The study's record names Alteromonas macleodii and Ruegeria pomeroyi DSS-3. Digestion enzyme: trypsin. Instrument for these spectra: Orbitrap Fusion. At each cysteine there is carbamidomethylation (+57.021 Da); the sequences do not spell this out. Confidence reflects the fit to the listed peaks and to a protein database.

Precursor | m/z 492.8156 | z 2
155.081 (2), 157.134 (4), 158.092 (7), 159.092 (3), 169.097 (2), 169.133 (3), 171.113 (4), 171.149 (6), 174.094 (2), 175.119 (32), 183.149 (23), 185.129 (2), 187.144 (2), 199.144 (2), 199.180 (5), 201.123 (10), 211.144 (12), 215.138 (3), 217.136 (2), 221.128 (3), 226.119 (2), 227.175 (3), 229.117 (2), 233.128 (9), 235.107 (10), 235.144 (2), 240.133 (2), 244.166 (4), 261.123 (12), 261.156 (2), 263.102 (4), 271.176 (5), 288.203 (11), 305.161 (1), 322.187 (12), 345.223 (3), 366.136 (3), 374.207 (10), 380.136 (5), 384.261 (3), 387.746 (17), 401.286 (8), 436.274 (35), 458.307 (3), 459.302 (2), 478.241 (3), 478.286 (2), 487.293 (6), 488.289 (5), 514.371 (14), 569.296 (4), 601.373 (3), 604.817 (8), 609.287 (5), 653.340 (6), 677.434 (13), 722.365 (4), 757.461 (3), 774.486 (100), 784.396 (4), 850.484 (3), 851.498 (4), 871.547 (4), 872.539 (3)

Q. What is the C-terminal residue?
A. The residue is arginine (R).

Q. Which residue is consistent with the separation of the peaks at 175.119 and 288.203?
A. Between the peaks lies a gap of 113.084, matching leucine or isoleucine (L/I), for which the residue mass is 113.084.

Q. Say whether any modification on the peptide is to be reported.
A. No, none to report.

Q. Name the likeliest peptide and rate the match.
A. LPPYILIR (confident, 99%)

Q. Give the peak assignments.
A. 158.092 = y1-NH3, 175.119 = y1, 183.149 = a2, 199.180 = IL-CO internal, 211.144 = b2, 227.175 = IL internal, 233.128 = PY-CO internal, 261.123 = PY internal, 271.176 = y2-NH3, 288.203 = y2, 374.207 = PYI internal, 384.261 = y3-NH3, 387.746 = y6^2+, 401.286 = y3, 436.274 = y7^2+, 487.293 = PYIL internal, 514.371 = y4, 677.434 = y5, 757.461 = y6-NH3, 774.486 = y6, 871.547 = y7